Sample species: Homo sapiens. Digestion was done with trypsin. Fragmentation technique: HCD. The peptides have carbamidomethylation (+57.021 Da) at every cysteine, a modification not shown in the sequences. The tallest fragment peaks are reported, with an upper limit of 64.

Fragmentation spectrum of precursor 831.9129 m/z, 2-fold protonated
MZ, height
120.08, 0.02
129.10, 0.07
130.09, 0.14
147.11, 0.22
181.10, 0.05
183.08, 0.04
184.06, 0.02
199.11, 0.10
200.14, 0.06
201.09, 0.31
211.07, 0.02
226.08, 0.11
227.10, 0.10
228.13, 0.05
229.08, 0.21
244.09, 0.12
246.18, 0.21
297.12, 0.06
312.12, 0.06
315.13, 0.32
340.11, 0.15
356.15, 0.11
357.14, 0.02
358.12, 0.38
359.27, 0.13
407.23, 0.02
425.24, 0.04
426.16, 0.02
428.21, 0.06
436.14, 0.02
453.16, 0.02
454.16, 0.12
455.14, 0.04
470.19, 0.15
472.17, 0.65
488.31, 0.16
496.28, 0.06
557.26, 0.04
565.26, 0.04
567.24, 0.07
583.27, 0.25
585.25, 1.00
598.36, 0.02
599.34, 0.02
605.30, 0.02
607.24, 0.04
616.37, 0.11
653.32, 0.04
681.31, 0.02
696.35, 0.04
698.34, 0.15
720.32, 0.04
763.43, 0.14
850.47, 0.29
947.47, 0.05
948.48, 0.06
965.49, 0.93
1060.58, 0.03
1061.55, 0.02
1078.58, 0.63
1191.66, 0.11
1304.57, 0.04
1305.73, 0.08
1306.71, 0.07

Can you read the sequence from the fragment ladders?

Neutral mass 1661.811 Da (precursor m/z 831.9129, 2+).

The y-ion series, read from the C-terminus, with a start of 19.018 (water plus a proton):
y1 147.11: +128.09 = K
y2 246.18: +99.07 = V
y3 359.27: +113.09 = L/I
y4 488.31: +129.04 = E
y5 616.37: +128.06 = Q
y6 763.43: +147.06 = F
y7 850.47: +87.04 = S
y8 965.49: +115.02 = D
y9 1078.58: +113.09 = L/I
y10 1191.66: +113.08 = L/I
Difference between MH+ and the last y ion: 471.16 = residues not identified by this step

Starting from a proton (1.007), the b series reads from the N-terminus:
b2 229.08: +228.07 = possibly N + N
b3 358.12: +129.04 = E
b4 472.17: +114.05 = N
b5 585.25: +113.08 = L/I
b6 698.34: +113.09 = L/I
b ion 1304.57: +606.23 = residues not identified by this step
Mass difference, last b ion to MH+ minus H2O: 340.24 = residues not identified by this step

The steps fix [gap 228.07]ENLLDSFQELVK, where a mass stands for residues that they leave open. Leu and Ile weigh the same, so both are written L.

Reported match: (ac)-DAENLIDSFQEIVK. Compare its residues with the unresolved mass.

228.07: (ac)-DA, 228.075 by calculation
Its calculated mass is 1661.815 Da, and the precursor gives 1661.811.

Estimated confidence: 99%
Fragment annotation: 147.11 y1 | 246.18 y2 | 359.27 y3 | 488.31 y4 | 616.37 y5 | 763.43 y6 | 850.47 y7 | 965.49 y8 | 1078.58 y9 | 1191.66 y10 | 229.08 b2 | 358.12 b3 | 472.17 b4 | 585.25 b5 | 698.34 b6 | 1304.57 b11 | 129.10 y1-H2O | 130.09 y1-NH3 | 598.36 y5-H2O | 599.34 y5-NH3 | 947.47 y8-H2O | 1061.55 y9-NH3 | 211.07 b2-H2O | 340.11 b3-H2O | 454.16 b4-H2O | 455.14 b4-NH3 | 567.24 b5-H2O | 681.31 b6-NH3 | 201.09 a2 | 557.26 a5 | 200.14 NL-CO internal | 226.08 EN-H2O internal | 228.13 NL internal | 244.09 EN internal | 297.12 AEN-H2O internal | 315.13 AEN internal | 428.21 AENL internal | 120.08 imm F | 948.48 y8-H2O isotope